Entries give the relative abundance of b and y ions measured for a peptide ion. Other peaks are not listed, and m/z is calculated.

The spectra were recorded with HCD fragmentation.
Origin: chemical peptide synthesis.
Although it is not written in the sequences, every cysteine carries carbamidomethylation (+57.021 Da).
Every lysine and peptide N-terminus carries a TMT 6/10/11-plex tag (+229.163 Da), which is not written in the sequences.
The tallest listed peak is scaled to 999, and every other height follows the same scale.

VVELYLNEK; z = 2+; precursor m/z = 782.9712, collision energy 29
  329.239/999 "b_1"
  376.276/490 "y_1"
  428.307/589 "b_2"
  505.318/200 "y_2"
  557.350/659 "b_3"
  619.361/529 "y_3"
  670.434/599 "b_4"
  732.445/519 "y_4"
  833.497/509 "b_5"
  895.509/719 "y_5"
  946.581/380 "b_6"
  1008.593/470 "y_6"
  1060.624/120 "b_7"
  1137.635/500 "y_7"
  1189.667/270 "b_8"
  1236.704/799 "y_8"

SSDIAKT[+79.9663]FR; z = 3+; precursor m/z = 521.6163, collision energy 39
  175.119/440 "y_1"
  317.202/70 "b_1"
  322.187/320 "y_2"
  404.234/50 "b_2"
  519.261/999 "b_3"
  530.824/230 "b_6^2"
  632.345/210 "b_4"
  703.382/70 "b_5"

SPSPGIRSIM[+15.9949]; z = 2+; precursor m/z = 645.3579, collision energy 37
  166.053/243 "y_1"
  279.137/43 "y_2"
  317.202/999 "b_1"
  366.169/29 "y_3"
  395.218/29 "y_7^2"
  414.255/29 "b_2"
  462.777/542 "b_7^2"
  501.287/585 "b_3"
  506.293/442 "b_8^2"
  562.835/371 "b_9^2"
  655.361/614 "b_5"
  768.445/442 "b_6"
  789.429/128 "y_7"
  876.461/57 "y_8"
  973.514/471 "y_9"

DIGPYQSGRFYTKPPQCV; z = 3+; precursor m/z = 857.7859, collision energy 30
  278.117/95 "y_2"
  345.197/666 "b_1"
  458.281/238 "b_2"
  503.228/143 "y_4"
  515.303/190 "b_3"
  600.281/999 "y_5"
  602.320/190 "b_9^2"
  775.419/95 "b_5"
  903.477/95 "b_6"
  957.539/95 "y_6"
  986.538/190 "b_13^2"
  1029.027/48 "y_15^2"
  1057.538/143 "y_16^2"
  1114.080/143 "y_17^2"

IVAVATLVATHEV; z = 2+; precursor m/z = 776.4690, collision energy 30
  247.129/10 "y_2"
  343.254/170 "b_1"
  384.188/500 "y_3"
  442.323/120 "b_2"
  485.235/190 "y_4"
  513.360/100 "b_3"
  556.273/200 "y_5"
  612.428/170 "b_4"
  653.408/260 "b_11^2"
  655.341/50 "y_6"
  683.465/160 "b_5"
  717.930/999 "b_12^2"
  768.425/20 "y_7"
  784.513/270 "b_6"
  869.473/20 "y_8"
  897.597/250 "b_7"
  940.510/30 "y_9"
  996.665/330 "b_8"
  1039.578/20 "y_10"
  1067.703/250 "b_9"
  1110.615/40 "y_11"
  1168.750/200 "b_10"
  1209.684/50 "y_12"

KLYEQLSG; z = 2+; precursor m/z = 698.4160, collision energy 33
  163.071/40 "y_2"
  276.155/20 "y_3"
  496.813/290 "b_4^2"
  560.842/999 "b_5^2"
  587.428/40 "b_1"
  617.384/569 "b_6^2"
  660.900/270 "b_7^2"
  700.512/20 "b_2"
  863.576/20 "b_3"
  992.618/40 "b_4"
  1120.677/30 "b_5"

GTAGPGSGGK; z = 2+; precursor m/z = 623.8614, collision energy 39
  287.192/380 "b_1"
  376.276/290 "y_1"
  388.239/599 "b_2"
  433.297/190 "y_2"
  459.276/779 "b_3"
  490.319/340 "y_3"
  516.298/839 "b_4"
  577.351/220 "y_4"
  634.372/150 "y_5"
  670.372/200 "b_6"
  731.425/859 "y_6"
  757.404/180 "b_7"
  788.446/999 "y_7"
  814.426/180 "b_8"
  859.484/549 "y_8"
  871.447/90 "b_9"
  960.531/230 "y_9"

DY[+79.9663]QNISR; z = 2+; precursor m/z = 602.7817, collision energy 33
  175.119/999 "y_1"
  262.151/500 "y_2"
  345.197/410 "b_1"
  375.235/140 "y_3"
  489.278/90 "y_4"
  588.227/110 "b_2"
  617.337/50 "y_5"
  716.285/170 "b_3"
  830.328/649 "b_4"
  860.366/310 "y_6"
  943.412/420 "b_5"
  1030.444/260 "b_6"